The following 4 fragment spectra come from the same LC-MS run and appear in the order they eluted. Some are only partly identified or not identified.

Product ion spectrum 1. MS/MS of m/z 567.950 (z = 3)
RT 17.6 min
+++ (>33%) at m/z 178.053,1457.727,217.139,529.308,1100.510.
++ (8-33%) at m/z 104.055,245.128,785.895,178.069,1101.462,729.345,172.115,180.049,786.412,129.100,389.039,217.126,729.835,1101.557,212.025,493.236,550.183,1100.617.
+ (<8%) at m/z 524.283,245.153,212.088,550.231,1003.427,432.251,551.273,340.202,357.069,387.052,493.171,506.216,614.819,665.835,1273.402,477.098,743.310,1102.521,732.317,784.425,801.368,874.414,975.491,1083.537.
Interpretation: MLGATKPEESEPGSIR (0.90)
Mods: none
Molecular formula: C71H120N20O26S
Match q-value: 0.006
Peak assignments: y14 at 1457.73 | a2 at 217.14 | y5 at 529.31 | y10 at 1100.51 | Imm-M at 104.06 | b2 at 245.13 | y15++ at 785.90 | y14++ at 729.35 | y14++ M+1 at 729.84 | y9-H2O++ at 493.24 | y9 at 1003.43 | y4 at 432.25 | y11++ at 614.82 | y8 at 874.41

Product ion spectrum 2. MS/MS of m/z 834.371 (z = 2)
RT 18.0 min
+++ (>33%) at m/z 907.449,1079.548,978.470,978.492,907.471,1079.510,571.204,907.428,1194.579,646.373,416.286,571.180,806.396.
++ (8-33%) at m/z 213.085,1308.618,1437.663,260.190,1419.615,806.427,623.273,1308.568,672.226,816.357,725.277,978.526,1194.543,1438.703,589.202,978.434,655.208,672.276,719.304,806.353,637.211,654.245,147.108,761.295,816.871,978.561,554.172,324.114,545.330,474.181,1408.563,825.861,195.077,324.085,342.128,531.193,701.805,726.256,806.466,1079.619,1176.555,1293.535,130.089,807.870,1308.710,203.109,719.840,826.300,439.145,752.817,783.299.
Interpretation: unknown

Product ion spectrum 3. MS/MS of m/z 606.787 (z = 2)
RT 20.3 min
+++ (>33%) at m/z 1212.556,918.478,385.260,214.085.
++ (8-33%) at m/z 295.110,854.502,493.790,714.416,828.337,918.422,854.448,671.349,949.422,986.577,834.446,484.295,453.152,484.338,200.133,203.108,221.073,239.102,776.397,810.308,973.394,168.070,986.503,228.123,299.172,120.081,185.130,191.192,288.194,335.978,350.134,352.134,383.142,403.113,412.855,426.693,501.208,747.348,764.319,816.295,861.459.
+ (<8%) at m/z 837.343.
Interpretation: FM[Oxidation]GM[Oxidation]TEVPLR (0.99)
Mods: oxidation on M2 and oxidation on M4
Molecular formula: C52H85N13O16S2
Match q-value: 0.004
Peak assignments: y8 at 918.48 | y3 at 385.26 | b2 at 295.11 | y6 at 714.42 | b7 at 828.34 | internal M[Oxidation]GM[Oxidation]T at 453.15 | y4 at 484.34 | b7-H2O at 810.31 | Imm-F at 120.08 | b3 at 352.13 | y7 at 861.46

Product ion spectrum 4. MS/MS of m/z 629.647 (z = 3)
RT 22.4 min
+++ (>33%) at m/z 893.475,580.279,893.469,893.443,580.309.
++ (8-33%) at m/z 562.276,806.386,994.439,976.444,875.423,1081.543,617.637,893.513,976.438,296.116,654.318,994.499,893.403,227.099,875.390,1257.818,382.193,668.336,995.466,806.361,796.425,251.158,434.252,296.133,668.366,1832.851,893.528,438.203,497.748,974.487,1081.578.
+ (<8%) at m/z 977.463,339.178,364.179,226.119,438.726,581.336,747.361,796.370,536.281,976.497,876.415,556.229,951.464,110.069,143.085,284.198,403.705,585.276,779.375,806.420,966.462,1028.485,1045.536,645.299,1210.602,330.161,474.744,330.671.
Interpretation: HIMPTPESTPQSFTSVK (0.99)
Mods: none
Molecular formula: C83H131N21O27S
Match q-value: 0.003
Peak assignments: y8 at 893.48 | b5 at 580.28 | b5-H2O at 562.28 | b7 at 806.39 | b9 at 994.44 | b9-H2O at 976.44 | y16++ at 875.42 | y10 at 1081.54 | y12++ at 654.32 | y9 at 994.50 | b8 at 893.40 | internal PE at 227.10 | b3 at 382.19 | y7 at 796.43 | b2 at 251.16 | y4 at 434.25 | y6 at 668.37 | b8-H2O++ at 438.20 | b9++ at 497.75 | y9-NH3 at 977.46 | b6++ at 339.18 | b3-H2O at 364.18 | internal PQ at 226.12 | y8-NH3++ at 438.73 | y5 at 581.34 | y9-H2O at 976.50 | y8-NH3 at 876.42 | Imm-H at 110.07 | b7++ at 403.71 | y7-NH3 at 779.38 | a9 at 966.46 | b12-NH3++ at 645.30 | y11 at 1210.60 | b6-H2O++ at 330.16

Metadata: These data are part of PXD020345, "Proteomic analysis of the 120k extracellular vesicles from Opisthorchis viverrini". The sample was prepared from Opisthorchis viverrini. Sample details: material: 120k extracellular vesicles from adult worm excretory/secretory products; medium: RPMI 1640 with 1% glucose; fraction: gel slice 5. The protease here was trypsin. Run on TripleTOF 6600.